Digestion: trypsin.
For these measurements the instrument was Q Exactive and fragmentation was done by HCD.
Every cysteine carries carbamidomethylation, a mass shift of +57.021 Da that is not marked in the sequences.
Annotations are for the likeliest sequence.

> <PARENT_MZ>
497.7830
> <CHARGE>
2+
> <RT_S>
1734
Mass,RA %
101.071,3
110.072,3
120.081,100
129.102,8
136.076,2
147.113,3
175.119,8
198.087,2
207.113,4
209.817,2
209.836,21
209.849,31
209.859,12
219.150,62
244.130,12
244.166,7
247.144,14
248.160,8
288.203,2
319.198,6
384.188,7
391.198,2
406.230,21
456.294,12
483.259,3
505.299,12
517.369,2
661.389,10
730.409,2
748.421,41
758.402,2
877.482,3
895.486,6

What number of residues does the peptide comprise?
The peptide is 10 residues long.

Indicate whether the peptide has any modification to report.
None.

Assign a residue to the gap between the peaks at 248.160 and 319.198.
The separation is 71.038, consistent with alanine (A) at residue mass 71.037.

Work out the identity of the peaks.
y1 (147.113), y2 (248.160), y3 (319.198), y4 (406.230), y5 (505.299), y7 (661.389), y8 (748.421), y9 (895.486), b2 (247.144), b4 (391.198), y1-H2O (129.102), y8-H2O (730.409), y9-H2O (877.482), a2 (219.150), int. SGV (244.130), imm. F (120.081)

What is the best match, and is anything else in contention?
  VFSGVVSATK [high, 99%]

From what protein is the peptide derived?
Tr-type G domain-containing protein (A0A1I8GCB3), residues 408 to 417; it is shared, with other genes numbering 9.